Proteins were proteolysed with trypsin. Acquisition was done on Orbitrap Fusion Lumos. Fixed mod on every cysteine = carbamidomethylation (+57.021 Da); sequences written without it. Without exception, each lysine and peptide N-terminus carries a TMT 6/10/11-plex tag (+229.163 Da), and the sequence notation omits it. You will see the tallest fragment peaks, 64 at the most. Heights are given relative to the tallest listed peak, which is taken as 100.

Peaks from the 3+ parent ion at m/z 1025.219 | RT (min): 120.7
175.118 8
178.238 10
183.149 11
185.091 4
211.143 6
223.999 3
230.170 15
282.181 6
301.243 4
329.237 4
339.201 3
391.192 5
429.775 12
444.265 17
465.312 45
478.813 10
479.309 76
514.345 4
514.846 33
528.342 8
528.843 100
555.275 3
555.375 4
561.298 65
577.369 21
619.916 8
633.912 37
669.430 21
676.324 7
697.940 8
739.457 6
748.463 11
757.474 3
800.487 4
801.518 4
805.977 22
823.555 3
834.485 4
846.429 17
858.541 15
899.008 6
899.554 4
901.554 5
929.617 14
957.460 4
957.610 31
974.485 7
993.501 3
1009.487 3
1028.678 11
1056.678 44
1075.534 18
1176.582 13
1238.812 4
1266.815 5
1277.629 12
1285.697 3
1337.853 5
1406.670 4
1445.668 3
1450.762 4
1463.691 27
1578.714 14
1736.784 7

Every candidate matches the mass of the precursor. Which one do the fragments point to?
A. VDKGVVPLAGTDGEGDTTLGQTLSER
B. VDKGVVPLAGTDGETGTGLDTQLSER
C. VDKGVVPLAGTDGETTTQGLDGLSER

C, sequence VDKGVVPLAGTDGETTTQGLDGLSER.

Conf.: confident, 99%
Fragment ions: {"y1": 175.118, "internal PL-CO": 183.149, "internal PL": 211.143, "tag ion": 230.170, "internal PLA": 282.181, "a1": 301.243, "b1": 329.237, "internal PLAG": 339.201, "y3": 391.192, "b4 2+": 429.775, "b2": 444.265, "b5 2+": 479.309, "b6 2+": 528.843, "internal PLAGTD": 555.275, "y5": 561.298, "b7 2+": 577.369, "b8 2+": 633.912, "b9 2+": 669.430, "y6": 676.324, "b10 2+": 697.940, "b11-H2O 2+": 739.457, "b11 2+": 748.463, "b3": 801.518, "b12 2+": 805.977, "b13 2+": 834.485, "y8": 846.429, "b4": 858.541, "b14 2+": 899.008, "a5": 929.617, "y9-NH3": 957.460, "b5": 957.610, "y9": 974.485, "y20 2+": 1009.487, "a6": 1028.678, "b6": 1056.678, "y10": 1075.534, "y11": 1176.582, "a8": 1238.812, "b8": 1266.815, "y12": 1277.629, "b9": 1337.853, "y13": 1406.670, "y14": 1463.691, "y15": 1578.714, "y17": 1736.784}